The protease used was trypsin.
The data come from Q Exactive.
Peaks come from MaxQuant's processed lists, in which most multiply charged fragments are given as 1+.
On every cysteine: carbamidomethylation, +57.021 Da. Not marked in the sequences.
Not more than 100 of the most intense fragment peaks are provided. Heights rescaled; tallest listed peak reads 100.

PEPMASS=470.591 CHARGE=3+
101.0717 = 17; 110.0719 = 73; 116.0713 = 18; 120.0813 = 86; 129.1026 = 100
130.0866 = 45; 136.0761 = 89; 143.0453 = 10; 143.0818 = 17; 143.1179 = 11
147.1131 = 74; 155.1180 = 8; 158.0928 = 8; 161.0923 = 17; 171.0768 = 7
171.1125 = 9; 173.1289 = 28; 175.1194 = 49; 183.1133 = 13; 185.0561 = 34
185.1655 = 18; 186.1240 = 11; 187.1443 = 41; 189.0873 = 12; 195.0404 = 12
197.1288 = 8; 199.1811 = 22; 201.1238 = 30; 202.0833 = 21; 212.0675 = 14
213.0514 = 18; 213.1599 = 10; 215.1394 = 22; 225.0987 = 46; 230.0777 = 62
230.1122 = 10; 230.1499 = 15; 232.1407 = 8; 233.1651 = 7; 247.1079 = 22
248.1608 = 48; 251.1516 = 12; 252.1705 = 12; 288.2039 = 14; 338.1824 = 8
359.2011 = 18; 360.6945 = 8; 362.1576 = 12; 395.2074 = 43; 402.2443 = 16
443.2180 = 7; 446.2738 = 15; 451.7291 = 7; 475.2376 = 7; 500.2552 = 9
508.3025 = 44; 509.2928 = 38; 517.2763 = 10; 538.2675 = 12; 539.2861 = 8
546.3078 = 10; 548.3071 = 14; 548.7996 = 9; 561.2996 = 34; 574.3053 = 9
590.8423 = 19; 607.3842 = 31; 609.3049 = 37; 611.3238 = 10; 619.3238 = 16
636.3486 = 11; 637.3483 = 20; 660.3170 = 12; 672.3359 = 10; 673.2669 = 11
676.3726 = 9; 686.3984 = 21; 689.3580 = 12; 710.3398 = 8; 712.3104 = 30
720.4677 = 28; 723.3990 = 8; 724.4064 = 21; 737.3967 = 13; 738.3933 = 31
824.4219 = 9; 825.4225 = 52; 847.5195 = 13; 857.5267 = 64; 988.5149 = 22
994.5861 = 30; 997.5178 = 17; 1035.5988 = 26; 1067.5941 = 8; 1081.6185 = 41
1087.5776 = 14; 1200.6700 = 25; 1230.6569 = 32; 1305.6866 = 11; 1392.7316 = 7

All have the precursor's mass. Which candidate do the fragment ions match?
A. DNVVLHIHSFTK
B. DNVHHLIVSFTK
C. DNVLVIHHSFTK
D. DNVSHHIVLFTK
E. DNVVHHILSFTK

DNVSHHIVLFTK (D).

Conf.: secure
Labelled peaks:
y1	147.1131
y2	248.1608
y5	607.3842
y6	720.4677
y7	857.5267
y8	994.5861
y9	1081.6185
y10^2+	590.8423
b2	230.0777
b8^2+	451.7291
y1-H2O	129.1026
y1-NH3	130.0866
y2-H2O	230.1499
y2-NH3^2+	116.0713
b2-H2O	212.0675
b2-NH3	213.0514
b6-NH3	673.2669
b8-NH3^2+	443.2180
b9-H2O	997.5178
a2	202.0833
SHH internal	362.1576
immonium H	110.0719
immonium F	120.0813